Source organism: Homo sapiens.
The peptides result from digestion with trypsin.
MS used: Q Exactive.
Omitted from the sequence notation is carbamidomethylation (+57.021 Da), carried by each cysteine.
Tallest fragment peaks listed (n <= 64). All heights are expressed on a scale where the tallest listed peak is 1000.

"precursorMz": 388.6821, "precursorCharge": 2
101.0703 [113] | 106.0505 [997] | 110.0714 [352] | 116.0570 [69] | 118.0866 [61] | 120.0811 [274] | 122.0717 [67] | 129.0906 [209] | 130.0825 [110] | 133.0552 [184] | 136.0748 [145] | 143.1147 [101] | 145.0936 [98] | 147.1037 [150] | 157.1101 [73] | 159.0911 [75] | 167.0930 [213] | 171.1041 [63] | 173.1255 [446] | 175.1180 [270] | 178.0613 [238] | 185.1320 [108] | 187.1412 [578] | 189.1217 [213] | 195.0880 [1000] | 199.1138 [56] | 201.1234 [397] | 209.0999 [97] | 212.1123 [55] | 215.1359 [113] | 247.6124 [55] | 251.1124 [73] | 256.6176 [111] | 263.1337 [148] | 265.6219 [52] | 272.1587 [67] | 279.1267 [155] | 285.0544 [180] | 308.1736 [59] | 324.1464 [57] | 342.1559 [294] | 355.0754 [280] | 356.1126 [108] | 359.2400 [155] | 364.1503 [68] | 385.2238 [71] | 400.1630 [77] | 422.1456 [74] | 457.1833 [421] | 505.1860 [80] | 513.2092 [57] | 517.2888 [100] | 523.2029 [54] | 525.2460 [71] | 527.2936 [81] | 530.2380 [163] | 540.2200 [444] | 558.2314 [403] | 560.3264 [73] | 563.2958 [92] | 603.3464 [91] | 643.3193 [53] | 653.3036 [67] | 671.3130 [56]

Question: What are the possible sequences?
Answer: GHFDTLS
ID confidence: 95%
Also possible: nothing close

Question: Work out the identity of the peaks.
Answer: 106.0505 is y(1), 110.0714 is H immonium, 120.0811 is F immonium, 167.0930 is a(2), 195.0880 is b(2), 201.1234 is y(2)-H2O, 324.1464 is b(3)-H2O, 342.1559 is b(3), 364.1503 is int(FDT), 400.1630 is int(HFD), 457.1833 is b(4), 530.2380 is a(5), 540.2200 is b(5)-H2O, 558.2314 is b(5), 643.3193 is a(6), 653.3036 is b(6)-H2O, 671.3130 is b(6)

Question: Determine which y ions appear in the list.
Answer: y1.

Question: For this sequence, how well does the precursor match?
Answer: Computed m/z 388.6823, giving -0.5 ppm error.

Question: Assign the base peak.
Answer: m/z 195.0880 is identified as b(2), representing the first 2 residues (GH), charge 1+.